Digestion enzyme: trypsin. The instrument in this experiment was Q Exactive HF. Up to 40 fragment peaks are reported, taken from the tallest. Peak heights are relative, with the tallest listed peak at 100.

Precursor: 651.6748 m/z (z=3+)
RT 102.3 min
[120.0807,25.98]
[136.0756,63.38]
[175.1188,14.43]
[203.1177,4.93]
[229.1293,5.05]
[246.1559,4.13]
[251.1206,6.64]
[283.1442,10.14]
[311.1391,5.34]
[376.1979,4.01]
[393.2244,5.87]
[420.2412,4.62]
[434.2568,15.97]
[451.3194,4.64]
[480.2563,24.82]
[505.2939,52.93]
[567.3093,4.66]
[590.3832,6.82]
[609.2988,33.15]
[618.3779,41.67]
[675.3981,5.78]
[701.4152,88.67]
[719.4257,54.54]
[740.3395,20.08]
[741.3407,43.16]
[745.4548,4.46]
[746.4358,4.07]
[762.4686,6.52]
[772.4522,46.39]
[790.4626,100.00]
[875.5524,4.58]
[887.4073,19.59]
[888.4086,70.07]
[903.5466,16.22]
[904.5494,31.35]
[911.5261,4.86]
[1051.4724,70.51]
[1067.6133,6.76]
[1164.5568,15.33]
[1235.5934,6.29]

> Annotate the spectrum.
175.1188,y_1
246.1559,y_2
393.2244,y_3
480.2563,y_4
609.2988,y_5
740.3395,y_6
887.4073,y_7
434.2568,b_1
505.2939,b_2
618.3779,b_3
719.4257,b_4
790.4626,b_5
903.5466,b_6
229.1293,y_2-NH3
376.1979,y_3-NH3
701.4152,b_4-H2O
772.4522,b_5-H2O
590.3832,a_3
762.4686,a_5
875.5524,a_6
283.1442,internal YF-CO
311.1391,internal YF
120.0807,imm F
136.0756,imm Y

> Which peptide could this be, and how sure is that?
[TMTpro]-EAITALYFMESFAR, firm, 99%

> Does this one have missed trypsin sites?
Zero missed sites.

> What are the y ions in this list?
y1, y2, y3, y4, y5, y6 and y7.

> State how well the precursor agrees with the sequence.
Using the theoretical m/z of 651.6752, one obtains an error of -0.6 ppm.

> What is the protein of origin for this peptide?
Syntaxin binding protein 5L (Stxbp5l, D3ZU84), residues 829 to 842.